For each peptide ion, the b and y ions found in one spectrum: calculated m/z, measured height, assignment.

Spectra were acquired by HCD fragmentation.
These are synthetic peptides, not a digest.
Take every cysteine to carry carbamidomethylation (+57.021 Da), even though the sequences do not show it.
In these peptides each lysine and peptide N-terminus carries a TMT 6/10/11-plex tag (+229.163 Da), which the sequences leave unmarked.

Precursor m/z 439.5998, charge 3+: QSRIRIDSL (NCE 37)
132.102 100 y1
219.134 50 y2
301.185 75 b3^2
357.727 17 b4^2
358.229 67 b1
435.777 42 b5^2
436.769 17 y7^2
445.261 33 b2
480.285 17 y8^2
492.319 33 b6^2
549.833 25 b7^2
603.346 25 y5
716.430 17 y6

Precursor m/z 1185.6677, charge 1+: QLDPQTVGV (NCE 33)
358.229 17 b1
471.313 12 b2
586.340 100 b3
600.335 5 y6
683.393 2 b4
811.451 9 b5
912.499 10 b6
1011.567 8 b7
1068.589 3 b8

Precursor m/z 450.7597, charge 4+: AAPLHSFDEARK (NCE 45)
301.207 45 b1
302.211 15 y3^2
360.224 2 b5^2
366.732 8 y4^2
372.244 100 b2
376.276 16 y1
403.740 1 b6^2
424.245 1 y5^2
469.297 15 b3
497.780 2 y6^2
541.296 8 y7^2
582.381 20 b4
609.825 2 y8^2
732.457 1 y4
1081.584 1 y7

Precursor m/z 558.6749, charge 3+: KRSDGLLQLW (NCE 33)
205.097 24 y1
318.181 11 y2
473.298 9 b4^2
501.808 2 b5^2
558.351 12 b6^2
614.893 30 b7^2
678.922 100 b8^2
735.464 25 b9^2

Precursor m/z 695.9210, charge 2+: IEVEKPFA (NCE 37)
237.123 5 y2
334.176 19 y3
343.254 59 b1
472.297 74 b2
529.337 100 b5^2
571.365 33 b3
577.863 10 b6^2
651.397 31 b7^2
691.434 42 y4
700.408 58 b4
820.477 18 y5
919.545 18 y6
1048.588 27 y7
1057.666 4 b5

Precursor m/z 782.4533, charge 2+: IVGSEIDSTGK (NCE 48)
343.254 100 b1
376.276 16 y1
433.297 20 y2
442.323 24 b2
499.344 16 b3
534.345 9 y3
586.376 12 b4
621.377 17 y4
715.419 13 b5
736.404 5 y5
828.503 2 b6
849.488 2 y6
943.530 6 b7
1122.584 1 y9

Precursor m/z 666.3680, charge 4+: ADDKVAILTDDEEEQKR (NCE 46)
175.119 52 y1
266.692 3 y2^2
301.207 18 b1
330.721 15 y3^2
395.243 17 y4^2
416.234 46 b2
444.763 41 b4^2
459.764 14 y5^2
494.297 52 b5^2
524.285 24 y6^2
529.816 100 b6^2
531.261 90 b3
532.377 4 y2
581.799 14 y7^2
586.358 40 b7^2
639.312 2 y8^2
642.900 10 b8^2
660.435 7 y3
689.836 4 y9^2
693.424 2 b9^2
746.378 5 y10^2
750.937 6 b10^2
789.478 5 y4
802.920 2 y11^2
808.451 12 b11^2
838.439 2 y12^2
872.972 2 b12^2
888.519 3 b4
918.521 4 y5
987.588 5 b5
1047.563 8 y6
1058.625 3 b6
1162.590 8 y7
1277.617 4 y8
1378.665 6 y9
1491.749 5 y10
1604.833 2 y11
1675.870 3 y12

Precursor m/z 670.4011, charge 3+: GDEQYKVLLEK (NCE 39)
287.192 10 b1
376.276 83 y1
402.219 79 b2
505.318 59 y2
531.261 33 b3
590.324 100 b6^2
594.410 18 y6^2
618.402 63 y3
639.858 74 b7^2
659.320 36 b4
675.942 15 y7^2
696.400 67 b8^2
731.486 66 y4
739.971 16 y8^2
752.942 29 b9^2
804.492 23 y9^2
817.464 22 b10^2
822.383 19 b5
830.555 33 y5
862.006 3 y10^2
1179.641 4 b6
1278.709 3 b7

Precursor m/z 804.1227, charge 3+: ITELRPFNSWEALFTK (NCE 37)
343.254 45 b1
376.276 64 y1
421.768 27 b5^2
444.302 18 b2
477.323 82 y2
573.345 55 b3
600.851 9 b8^2
624.392 100 y3
644.367 18 b9^2
686.429 18 b4
737.476 36 y4
801.927 82 b11^2
808.513 55 y5
837.446 82 b12^2
893.988 55 b13^2
919.512 64 y13^2
937.556 27 y6
967.522 27 b14^2
1034.557 45 y15^2
1123.635 18 y7
1210.667 9 y8
1568.831 9 y11
1602.848 9 b11

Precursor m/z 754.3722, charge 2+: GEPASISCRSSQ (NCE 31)
147.076 8 y1
234.108 6 y2
287.192 10 b1
321.140 3 y3
416.234 100 b2
477.242 3 y4
513.287 4 b3
546.759 2 y10^2
584.324 11 b4
594.306 26 b9^2
637.272 3 y5
637.822 11 b10^2
671.356 13 b5
681.338 21 b11^2
724.304 11 y6
784.440 20 b6
837.388 4 y7
871.472 11 b7
924.420 7 y8
995.457 4 y9
1031.503 4 b8
1092.510 74 y10
1221.553 5 y11

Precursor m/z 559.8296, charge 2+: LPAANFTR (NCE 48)
175.119 86 y1
276.167 16 y2
343.254 100 b1
423.235 11 y3
440.307 11 b2
511.344 43 b3
537.278 6 y4
582.381 34 b4
608.315 11 y5
679.352 14 y6
696.424 25 b5
776.405 50 y7

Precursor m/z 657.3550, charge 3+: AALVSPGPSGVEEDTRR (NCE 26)
166.114 2 y2^2
175.119 40 y1
216.638 58 y3^2
274.151 11 y4^2
301.207 22 b1
331.220 2 y2
338.672 12 y5^2
372.244 44 b2
403.194 4 y6^2
432.268 16 y3
452.728 4 y7^2
481.239 9 y8^2
485.328 94 b3
524.755 2 y9^2
547.295 5 y4
573.281 31 y10^2
584.397 94 b4
601.792 11 y11^2
650.318 64 y12^2
671.429 100 b5
676.337 7 y5
693.834 21 y13^2
743.368 9 y14^2
768.482 1 b6
799.910 8 y15^2
805.380 10 y6
825.503 35 b7
835.429 14 y16^2
898.473 13 b16^2
904.448 2 y7
961.470 5 y8
1009.588 2 b9
1048.502 6 y9
1066.609 4 b10
1145.555 5 y10
1165.678 2 b11
1202.576 7 y11
1294.720 2 b12
1299.629 7 y12
1386.661 3 y13
1423.763 2 b13
1538.790 5 b14

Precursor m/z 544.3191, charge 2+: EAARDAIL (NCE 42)
132.102 15 y1
245.186 7 y2
329.198 24 b4^2
329.698 5 y6^2
359.213 25 b1
386.711 100 b5^2
422.230 30 b6^2
430.250 21 b2
478.772 13 b7^2
501.287 40 b3
658.388 6 y6
729.425 32 y7
772.415 6 b5

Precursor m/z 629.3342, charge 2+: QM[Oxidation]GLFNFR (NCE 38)
175.119 100 y1
322.187 19 y2
358.229 81 b1
377.206 3 y6^2
436.230 10 y3
505.264 4 b2
583.299 10 y4
675.370 20 b4
696.383 5 y5
753.404 35 y6
822.438 6 b5
900.440 2 y7
936.481 8 b6